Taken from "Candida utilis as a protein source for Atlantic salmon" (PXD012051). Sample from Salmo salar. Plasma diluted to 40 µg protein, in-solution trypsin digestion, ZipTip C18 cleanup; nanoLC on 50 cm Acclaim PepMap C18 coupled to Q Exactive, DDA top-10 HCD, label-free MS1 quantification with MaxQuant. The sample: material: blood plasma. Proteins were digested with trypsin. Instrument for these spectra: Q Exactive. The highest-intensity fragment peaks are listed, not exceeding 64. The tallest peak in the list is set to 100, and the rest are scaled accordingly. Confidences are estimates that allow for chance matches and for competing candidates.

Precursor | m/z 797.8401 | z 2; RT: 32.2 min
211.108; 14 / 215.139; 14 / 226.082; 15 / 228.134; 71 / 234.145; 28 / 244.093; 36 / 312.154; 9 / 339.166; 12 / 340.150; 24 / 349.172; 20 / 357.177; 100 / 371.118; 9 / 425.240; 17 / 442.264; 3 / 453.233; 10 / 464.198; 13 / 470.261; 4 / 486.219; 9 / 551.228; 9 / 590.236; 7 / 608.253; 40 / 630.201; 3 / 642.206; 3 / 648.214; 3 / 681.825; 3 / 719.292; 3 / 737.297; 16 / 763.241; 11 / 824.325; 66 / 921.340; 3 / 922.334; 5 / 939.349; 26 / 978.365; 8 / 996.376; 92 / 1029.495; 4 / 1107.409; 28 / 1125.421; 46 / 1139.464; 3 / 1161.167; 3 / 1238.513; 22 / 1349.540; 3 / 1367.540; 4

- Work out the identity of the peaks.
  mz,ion
211.108,b2-NH3
226.082,int. NE-H2O
228.134,b2
234.145,y2
244.093,int. NE
339.166,b3-H2O
340.150,b3-NH3
349.172,y3
357.177,b3
442.264,a4
453.233,b4-NH3
464.198,y4
470.261,b4
486.219,int. NELE
551.228,y5
590.236,y6-H2O
608.253,y6
737.297,y7
824.325,y8
921.340,y9-H2O
922.334,y9-NH3
939.349,y9
978.365,y10-H2O
996.376,y10
1107.409,y11-H2O
1125.421,y11
1349.540,y13-H2O
1367.540,y13

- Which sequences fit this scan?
  1. INELEGN(+0.98)SEGSDDSK, probability 0.99

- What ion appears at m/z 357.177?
  The ion at m/z 357.177 is b3, corresponding to the first 3 residues (INE), charge 1+.

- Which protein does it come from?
  Leucine-rich repeat-containing protein DDB_G0290503 isoform X1 (LOC106569441, A0ABM3CUI0), residues 257 to 271.

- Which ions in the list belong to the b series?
  b2, b3 and b4.

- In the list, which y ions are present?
  y2, y3, y4, y5, y6, y7, y8, y9, y10, y11 and y13.